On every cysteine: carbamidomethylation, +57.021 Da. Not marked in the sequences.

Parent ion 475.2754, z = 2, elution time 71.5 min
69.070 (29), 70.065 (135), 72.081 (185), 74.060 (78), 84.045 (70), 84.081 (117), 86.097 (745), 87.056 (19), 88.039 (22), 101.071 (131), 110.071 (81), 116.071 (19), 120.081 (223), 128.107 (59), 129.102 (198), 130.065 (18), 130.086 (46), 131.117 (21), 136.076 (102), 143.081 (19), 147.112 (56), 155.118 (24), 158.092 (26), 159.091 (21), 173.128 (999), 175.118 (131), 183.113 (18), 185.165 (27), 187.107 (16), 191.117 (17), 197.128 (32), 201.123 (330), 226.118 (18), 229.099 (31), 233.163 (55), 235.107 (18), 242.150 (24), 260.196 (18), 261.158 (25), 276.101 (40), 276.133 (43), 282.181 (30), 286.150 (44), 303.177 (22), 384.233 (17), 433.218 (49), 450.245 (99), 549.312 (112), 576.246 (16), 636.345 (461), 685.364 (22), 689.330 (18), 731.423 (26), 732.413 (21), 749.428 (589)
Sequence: TVISVFQR (confidence 99%)
Elemental formula: C43H72N12O12
Explained intensity: 76%
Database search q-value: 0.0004
From protein: Polypeptide N-acetylgalactosaminyltransferase (MEDL_2919, A0A8S3PXW3)
Residues: 174-181
Protein's organism: Mytilus edulis
Neutral mass: 948.536 Da
Peak annotations: 175.12 -> y1+, 303.18 -> y2+, 450.25 -> y3+, 549.31 -> y4+, 636.35 -> y5+, 749.43 -> y6+, 201.12 -> b2+, 158.09 -> y1-NH3+, 286.15 -> y2-NH3+, 433.22 -> y3-NH3+, 731.42 -> y6-H2O+, 183.11 -> b2-H2O+, 74.06 -> a1+, 173.13 -> a2+, 187.11 -> internal-SV, 276.13 -> internal-FQ, 72.08 -> imm(V), 84.05 -> imm(Q-NH3), 86.10 -> imm(L/I), 101.07 -> imm(Q), 120.08 -> imm(F)

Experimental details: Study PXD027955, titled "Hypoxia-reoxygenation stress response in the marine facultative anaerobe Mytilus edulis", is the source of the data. Species of origin: Mytilus edulis. Experimental condition: material: digestive gland mitochondria; extract: phosphoprotein enrichment; treatment: hypoxia-reoxygenation (10 min anoxia, 15 min reoxygenation). Cleavage enzyme: trypsin. Which instrument? Q Exactive.